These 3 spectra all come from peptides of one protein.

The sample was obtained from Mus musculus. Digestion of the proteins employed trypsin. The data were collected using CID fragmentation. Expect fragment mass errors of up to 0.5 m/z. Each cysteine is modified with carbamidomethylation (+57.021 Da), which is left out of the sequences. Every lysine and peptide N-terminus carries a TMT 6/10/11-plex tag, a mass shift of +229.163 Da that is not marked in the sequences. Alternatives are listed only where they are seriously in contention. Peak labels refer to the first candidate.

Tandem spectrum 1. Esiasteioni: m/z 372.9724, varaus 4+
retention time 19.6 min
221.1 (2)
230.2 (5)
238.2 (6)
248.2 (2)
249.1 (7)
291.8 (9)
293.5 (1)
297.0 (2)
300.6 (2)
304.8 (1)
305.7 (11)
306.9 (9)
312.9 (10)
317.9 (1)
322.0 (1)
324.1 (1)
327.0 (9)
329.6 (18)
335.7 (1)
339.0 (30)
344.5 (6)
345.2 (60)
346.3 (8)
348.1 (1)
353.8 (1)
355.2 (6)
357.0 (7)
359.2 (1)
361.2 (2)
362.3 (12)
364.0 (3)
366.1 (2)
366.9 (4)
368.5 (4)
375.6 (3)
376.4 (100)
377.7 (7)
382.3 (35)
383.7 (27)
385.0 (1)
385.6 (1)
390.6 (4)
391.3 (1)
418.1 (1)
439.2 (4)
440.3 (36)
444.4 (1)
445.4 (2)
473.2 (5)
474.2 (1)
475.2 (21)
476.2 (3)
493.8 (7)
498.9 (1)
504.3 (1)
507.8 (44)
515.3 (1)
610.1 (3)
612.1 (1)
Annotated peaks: 376.4 (y1); 475.2 (y2); 355.2 (y4++); 383.7 (y5++); 440.3 (y6++); 345.2 (b1); 473.2 (b2); 305.7 (b3++); 362.3 (b4++); 439.2 (b6++); 507.8 (b7++); 339.0 (b7+++); 474.2 (b2 M+1); 476.2 (y2 M+1)
Match: DQHLGPHVK
Estimated probability: 99%

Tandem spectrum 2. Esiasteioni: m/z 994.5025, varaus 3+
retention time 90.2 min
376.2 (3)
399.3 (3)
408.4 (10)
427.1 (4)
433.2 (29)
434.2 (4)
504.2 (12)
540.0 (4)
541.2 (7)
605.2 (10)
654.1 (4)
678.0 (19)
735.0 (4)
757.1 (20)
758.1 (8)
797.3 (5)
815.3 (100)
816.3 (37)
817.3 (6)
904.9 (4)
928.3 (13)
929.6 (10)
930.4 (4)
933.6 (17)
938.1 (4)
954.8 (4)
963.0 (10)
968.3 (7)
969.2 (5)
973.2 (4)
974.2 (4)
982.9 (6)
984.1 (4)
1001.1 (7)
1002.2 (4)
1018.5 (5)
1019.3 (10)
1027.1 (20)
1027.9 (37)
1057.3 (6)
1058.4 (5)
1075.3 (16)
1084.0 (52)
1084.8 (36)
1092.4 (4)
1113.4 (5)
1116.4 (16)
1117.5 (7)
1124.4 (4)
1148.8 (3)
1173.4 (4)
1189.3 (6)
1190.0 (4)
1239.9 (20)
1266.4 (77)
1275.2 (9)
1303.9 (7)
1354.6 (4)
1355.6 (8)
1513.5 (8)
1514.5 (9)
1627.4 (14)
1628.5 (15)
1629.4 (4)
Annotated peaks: 376.2 (y1); 433.2 (y2); 504.2 (y3); 605.2 (y4); 815.3 (y6); 408.4 (y6++); 928.3 (y7); 1057.3 (y8); 1354.6 (y11); 678.0 (y11++); 735.0 (y12++); 904.9 (y15++); 933.6 (y16++); 1001.1 (b6); 1116.4 (b7); 1173.4 (b8); 1513.5 (b11); 1627.4 (b12); 963.0 (b15++); 1027.9 (b16++); 1084.0 (b17++); 1239.9 (b20++); 1275.2 (b21++); 797.3 (y6-H2O); 757.1 (b4 or b11++); 1075.3 (b17-H2O++ or b17-NH3++); 434.2 (y2 M+1); 816.3 (y6 M+1); 1002.2 (b6 M+1); 1117.5 (b7 M+1); 1514.5 (b11 M+1); 1628.5 (b12 M+1)
Match: YSYNPFDGPNENPEAELPLTAGK
Estimated probability: 99%

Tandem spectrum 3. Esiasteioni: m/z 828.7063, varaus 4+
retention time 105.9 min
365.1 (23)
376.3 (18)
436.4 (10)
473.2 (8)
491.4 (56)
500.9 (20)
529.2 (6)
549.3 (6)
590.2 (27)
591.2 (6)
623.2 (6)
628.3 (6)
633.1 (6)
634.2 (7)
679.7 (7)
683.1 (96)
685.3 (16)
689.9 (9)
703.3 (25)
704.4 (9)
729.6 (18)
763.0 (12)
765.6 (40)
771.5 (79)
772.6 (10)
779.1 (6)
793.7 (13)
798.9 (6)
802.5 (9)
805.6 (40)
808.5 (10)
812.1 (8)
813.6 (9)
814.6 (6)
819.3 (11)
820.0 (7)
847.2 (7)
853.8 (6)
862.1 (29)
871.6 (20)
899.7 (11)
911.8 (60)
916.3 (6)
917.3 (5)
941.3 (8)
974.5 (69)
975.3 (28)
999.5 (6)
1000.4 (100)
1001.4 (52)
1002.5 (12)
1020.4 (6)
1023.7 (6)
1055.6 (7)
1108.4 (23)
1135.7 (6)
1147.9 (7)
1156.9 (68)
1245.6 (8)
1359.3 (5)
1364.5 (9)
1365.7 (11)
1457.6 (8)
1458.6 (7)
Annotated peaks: 376.3 (y1); 491.4 (y2); 590.2 (y3); 703.3 (y4); 802.5 (y5); 916.3 (y6); 974.5 (y16++); 1156.9 (y20++); 529.2 (b3); 628.3 (b4); 685.3 (b5); 436.4 (b6++); 1000.4 (b7); 500.9 (b7++); 1364.5 (b11); 808.5 (b14++); 473.2 (y2-H2O); 591.2 (y3 M+1); 704.4 (y4 M+1); 1001.4 (b7 M+1)
Match: SVIVGWEPPAVPPGWGTVSSYNVLVDK
Estimated probability: 99%

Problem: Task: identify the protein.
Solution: RIMS-binding protein 2 (Rimbp2, Q80U40).

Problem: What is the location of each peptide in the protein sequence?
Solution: YSYNPFDGPNENPEAELPLTAGK (190-212), SVIVGWEPPAVPPGWGTVSSYNVLVDK (326-352), DQHLGPHVK (624-632).

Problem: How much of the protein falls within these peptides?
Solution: The coverage comes to 59 of 1072 residues, or 6%.